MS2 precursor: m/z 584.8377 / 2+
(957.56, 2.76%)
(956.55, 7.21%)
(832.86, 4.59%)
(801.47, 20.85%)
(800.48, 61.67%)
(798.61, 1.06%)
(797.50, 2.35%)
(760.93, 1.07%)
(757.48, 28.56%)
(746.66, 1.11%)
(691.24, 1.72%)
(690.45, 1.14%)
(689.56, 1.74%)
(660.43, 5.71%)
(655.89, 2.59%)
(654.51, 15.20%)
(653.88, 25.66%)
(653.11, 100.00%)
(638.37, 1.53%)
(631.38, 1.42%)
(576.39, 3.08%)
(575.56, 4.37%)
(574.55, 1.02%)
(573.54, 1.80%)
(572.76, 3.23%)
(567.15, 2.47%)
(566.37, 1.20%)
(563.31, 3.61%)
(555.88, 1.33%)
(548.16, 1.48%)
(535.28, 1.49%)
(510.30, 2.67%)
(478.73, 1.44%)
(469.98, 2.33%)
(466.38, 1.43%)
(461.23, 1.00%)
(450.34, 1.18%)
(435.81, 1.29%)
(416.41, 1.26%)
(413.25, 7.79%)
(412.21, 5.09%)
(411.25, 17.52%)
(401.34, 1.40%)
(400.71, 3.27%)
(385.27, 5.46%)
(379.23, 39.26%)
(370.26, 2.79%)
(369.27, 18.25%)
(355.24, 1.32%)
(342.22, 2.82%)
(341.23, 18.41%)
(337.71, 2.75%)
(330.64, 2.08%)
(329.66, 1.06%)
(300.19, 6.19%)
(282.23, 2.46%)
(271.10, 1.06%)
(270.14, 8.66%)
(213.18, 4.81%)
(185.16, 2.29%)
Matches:
- VLGVPEQGTLR (0.99)
Elemental formula: C51H89N15O16
Precursor mass error: -0.3 ppm
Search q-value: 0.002
Source protein: Ribosomal RNA-processing protein 40 (CHLRE_07g319900v5, A8I6W9)
Protein's organism: Chlamydomonas reinhardtii
Observed mass: 1167.661 Da
Ions assigned:
a2: 185.16
b2: 213.18
b3: 270.14
a4: 341.23
b4: 369.27
b4 iso1: 370.26
y7^2+: 400.71
y7: 800.48
y7 iso1: 801.47
y9: 956.55
y9 iso1: 957.56

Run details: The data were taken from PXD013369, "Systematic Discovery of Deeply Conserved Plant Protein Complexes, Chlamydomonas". The sample was obtained from Chlamydomonas reinhardtii. Sample conditions: run type: fraction series; strain: UTEX 2337 (cell wall-less); material: whole cells; extract: nuclear extract (CelLytic PN kit); method: size exclusion fractionation (BioSep-SEC-s4000), Orbitrap Fusion; fraction: 27. Proteolytic enzyme: trypsin. The fragment scans are low resolution (about ±0.5 m/z).